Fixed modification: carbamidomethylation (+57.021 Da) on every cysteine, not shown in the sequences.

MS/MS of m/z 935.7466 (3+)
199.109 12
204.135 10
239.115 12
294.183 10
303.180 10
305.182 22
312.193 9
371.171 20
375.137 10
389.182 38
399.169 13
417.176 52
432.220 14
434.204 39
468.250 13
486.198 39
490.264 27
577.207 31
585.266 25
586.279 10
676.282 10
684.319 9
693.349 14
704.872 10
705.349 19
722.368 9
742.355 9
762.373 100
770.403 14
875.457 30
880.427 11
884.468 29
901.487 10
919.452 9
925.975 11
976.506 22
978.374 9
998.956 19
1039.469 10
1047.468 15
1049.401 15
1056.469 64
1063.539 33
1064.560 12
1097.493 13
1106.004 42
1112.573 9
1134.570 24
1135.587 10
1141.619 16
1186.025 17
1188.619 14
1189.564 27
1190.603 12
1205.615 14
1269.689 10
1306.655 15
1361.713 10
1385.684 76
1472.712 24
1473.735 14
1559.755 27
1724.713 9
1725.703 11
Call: QGTFCVDCETYHTAASTLGSQGQTGK selected as M+1, probability 0.90
Modified residues: only the fixed ones
Elemental formula: C115H178N34O44S2
Calculated mass: 2803.2178 Da
Protein match: Mediator of RNA polymerase II transcription subunit 20 (MED20, Q9H944)
Taxon: Homo sapiens
Neutral mass: 2804.218 Da (M+1 peak)
Residues the ladder does not order: Q1-F4, C8-Y11, S20-Q21, G22-Q23, G25-K26
Ion assignments: 204.135 y2, 239.115 int. HT, 305.182 y3, 417.176 b4-NH3, 434.204 b4, 490.264 y5, 577.207 b5-NH3, 676.282 b6-NH3, 705.349 y7, 722.368 y15++, 762.373 y8, 875.457 y9, 976.506 y10, 998.956 y19++, 1047.468 y20-H2O++, 1056.469 y20++, 1063.539 y11, 1097.493 y21-NH3++, 1106.004 y21++, 1134.570 y12, 1186.025 y22++, 1205.615 y13, 1306.655 y14

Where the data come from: Sample source (organism): Homo sapiens. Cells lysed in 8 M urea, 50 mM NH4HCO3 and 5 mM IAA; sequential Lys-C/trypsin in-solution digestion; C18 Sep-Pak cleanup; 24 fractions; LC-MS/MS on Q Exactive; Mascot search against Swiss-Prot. Experimental condition: run type: fraction series; strain: Hep3B; material: cells; health: hepatocellular carcinoma; method: Q Exactive, data-dependent LC-MS/MS; fraction: fraction 6. Fragmentation = HCD.